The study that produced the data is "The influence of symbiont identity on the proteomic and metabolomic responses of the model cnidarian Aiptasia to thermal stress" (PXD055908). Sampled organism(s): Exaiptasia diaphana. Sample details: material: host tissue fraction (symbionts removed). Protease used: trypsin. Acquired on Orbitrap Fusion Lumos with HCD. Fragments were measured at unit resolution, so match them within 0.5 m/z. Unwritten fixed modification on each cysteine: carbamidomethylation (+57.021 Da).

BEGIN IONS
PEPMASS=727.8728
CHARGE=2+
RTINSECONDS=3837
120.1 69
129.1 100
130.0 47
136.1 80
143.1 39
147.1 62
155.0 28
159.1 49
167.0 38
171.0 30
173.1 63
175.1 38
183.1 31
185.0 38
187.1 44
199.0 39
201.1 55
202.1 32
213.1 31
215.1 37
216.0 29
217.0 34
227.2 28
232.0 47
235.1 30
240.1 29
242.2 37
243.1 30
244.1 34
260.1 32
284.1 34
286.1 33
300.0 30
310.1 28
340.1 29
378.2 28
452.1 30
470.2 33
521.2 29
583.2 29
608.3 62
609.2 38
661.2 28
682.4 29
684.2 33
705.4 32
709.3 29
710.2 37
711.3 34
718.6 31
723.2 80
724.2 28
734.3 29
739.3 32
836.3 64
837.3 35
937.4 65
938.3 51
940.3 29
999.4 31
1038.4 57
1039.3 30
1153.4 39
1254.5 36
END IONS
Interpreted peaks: imm F 120.1, y1 147.1, a2 173.1, b2 201.1, y2 260.1, y4 521.2, y5 608.3, precursor-H2O(2+) 718.6, y6 723.2, y6+i 724.2, y7 836.3, y7+i 837.3, y8 937.4, y9 1038.4, y9+i 1039.3, y10 1153.4, y11 1254.5
Ranking: {"ISTDTTLDSFNIK": "99%"}
Mods: none
Precursor error: +0.7 ppm
Backbone bonds with an ion: 10 of 12
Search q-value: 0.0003
Protein: Menorin-like domain-containing protein (A0A913YBK2)
Position in protein: 30-42
Species: Exaiptasia diaphana
Neutral mass: 1453.731 Da
Order not fixed by the main ion series: I1-S2, F10-N11